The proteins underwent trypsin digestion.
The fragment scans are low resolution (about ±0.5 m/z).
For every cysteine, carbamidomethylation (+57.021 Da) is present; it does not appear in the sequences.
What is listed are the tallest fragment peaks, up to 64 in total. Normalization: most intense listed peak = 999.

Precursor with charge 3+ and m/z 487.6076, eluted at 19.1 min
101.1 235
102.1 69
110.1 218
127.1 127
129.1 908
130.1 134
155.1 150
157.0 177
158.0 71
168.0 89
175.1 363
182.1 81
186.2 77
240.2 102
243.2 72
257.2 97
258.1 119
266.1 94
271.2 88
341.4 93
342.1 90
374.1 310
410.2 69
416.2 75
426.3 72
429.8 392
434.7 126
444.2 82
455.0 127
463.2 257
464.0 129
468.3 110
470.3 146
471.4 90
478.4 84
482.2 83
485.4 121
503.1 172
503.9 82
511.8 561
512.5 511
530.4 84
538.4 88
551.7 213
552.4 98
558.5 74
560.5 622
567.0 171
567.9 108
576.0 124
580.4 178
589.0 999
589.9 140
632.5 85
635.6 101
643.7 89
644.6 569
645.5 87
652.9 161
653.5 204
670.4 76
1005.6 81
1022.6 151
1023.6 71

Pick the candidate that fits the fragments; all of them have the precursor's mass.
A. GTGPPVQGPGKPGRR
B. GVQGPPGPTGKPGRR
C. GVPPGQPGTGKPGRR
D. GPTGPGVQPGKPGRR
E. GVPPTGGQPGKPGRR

Option B, GVQGPPGPTGKPGRR.

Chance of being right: 99%
Explained peaks: a2 at 129.1, b2 at 157.0, y1 at 175.1, y4++ at 243.2, a3 at 257.2, y7+++ at 258.1, b4 at 342.1, y11+++ at 374.1, b14+++ at 429.8, y8++ at 434.7, y9++ at 463.2, y4-NH3 at 468.3, y4 at 485.4, y10++ at 511.8, y11++ at 560.5, y12++ at 589.0, b14++ or y13-H2O++ at 643.7, y13++ at 652.9, y6 at 670.4, y10 at 1022.6, y10 13C at 1023.6